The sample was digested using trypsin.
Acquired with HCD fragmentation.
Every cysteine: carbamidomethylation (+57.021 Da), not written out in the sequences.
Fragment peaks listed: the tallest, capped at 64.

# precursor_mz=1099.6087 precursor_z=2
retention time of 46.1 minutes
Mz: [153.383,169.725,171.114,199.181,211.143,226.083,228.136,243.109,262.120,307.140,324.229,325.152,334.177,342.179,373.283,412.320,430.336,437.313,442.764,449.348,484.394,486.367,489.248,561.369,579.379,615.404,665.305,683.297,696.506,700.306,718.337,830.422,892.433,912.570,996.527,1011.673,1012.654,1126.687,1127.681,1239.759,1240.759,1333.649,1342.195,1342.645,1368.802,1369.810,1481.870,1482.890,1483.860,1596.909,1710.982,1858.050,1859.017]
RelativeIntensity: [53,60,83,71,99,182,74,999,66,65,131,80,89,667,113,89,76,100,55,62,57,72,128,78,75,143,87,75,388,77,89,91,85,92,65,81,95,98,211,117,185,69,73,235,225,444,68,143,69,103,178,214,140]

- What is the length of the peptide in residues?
  19 residues in total.

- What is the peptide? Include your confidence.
  1) NQVFNNIELDVSEPLILLK: almost certain, 99%

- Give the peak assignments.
  211.143: internal-PL, 226.083: b2-NH3, 228.136: internal-QV, 243.109: b2, 262.120: internal-FN, 324.229: internal-PLI, 325.152: b3-NH3, 342.179: b3, 373.283: y3, 437.313: internal-PLIL, 486.367: y4, 489.248: b4, 696.506: y6, 700.306: b6-NH3, 830.422: b7, 1126.687: y10, 1239.759: y11, 1368.802: y12

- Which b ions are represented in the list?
  b2, b3, b4 and b7.

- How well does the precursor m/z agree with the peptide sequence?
  The calculated m/z equals 1099.6070; accordingly, the error equals +1.6 ppm.

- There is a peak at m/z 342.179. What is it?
  At m/z 342.179: b3, corresponding to the first 3 residues (NQV), charge 1+.